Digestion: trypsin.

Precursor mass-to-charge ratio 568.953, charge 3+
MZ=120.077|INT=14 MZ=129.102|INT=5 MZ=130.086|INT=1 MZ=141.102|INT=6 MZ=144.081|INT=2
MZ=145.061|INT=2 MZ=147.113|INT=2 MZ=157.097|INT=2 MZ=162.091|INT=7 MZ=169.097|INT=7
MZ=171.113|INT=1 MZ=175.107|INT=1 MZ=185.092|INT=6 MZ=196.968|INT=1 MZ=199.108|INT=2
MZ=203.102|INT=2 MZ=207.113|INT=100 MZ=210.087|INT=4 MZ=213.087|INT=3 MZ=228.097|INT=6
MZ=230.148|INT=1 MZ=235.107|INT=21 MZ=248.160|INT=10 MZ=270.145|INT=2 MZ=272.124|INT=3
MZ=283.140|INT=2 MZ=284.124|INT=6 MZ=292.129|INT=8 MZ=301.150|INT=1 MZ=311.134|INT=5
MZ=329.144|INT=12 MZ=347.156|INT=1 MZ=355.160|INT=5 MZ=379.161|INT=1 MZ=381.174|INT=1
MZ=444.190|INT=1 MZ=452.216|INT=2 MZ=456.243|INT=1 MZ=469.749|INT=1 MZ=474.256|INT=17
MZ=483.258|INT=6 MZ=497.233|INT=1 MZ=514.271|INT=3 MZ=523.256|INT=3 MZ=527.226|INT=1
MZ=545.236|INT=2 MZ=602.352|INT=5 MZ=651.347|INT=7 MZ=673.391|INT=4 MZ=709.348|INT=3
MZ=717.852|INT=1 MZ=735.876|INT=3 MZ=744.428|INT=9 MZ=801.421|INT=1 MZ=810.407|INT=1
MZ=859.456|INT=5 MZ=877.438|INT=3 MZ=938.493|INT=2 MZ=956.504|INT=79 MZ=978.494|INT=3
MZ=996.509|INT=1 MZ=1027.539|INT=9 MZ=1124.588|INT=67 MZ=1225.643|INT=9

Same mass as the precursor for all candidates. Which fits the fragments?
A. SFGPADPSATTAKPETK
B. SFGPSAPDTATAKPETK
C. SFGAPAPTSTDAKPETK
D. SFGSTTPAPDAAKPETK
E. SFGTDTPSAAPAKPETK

D, sequence SFGSTTPAPDAAKPETK.

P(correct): 99%
Peak identities:
207.113 a2
956.504 y9
1124.588 y11
235.107 b2
474.256 y4
248.160 y2
744.428 y7
1225.643 y12
1027.539 y10
292.129 b3
169.097 internal PA
141.102 internal PA-CO
483.258 internal PDAAK
284.124 internal APD
185.092 internal PD-CO
355.160 internal APDA
859.456 y8
129.102 y1-H2O
602.352 y5
673.391 y6
735.876 y15 2+
514.271 y10 2+
213.087 internal PD
452.216 internal PAPDA
199.108 internal TP
270.145 internal TPA
147.113 y1
938.493 y9-H2O
145.061 internal GS
203.102 internal TT
230.148 y2-H2O
175.107 internal TT-CO
130.086 y1-NH3
381.174 internal PAPD
456.243 y4-H2O
379.161 b4
347.156 internal GSTT
469.749 y9-H2O 2+
171.113 internal TP-CO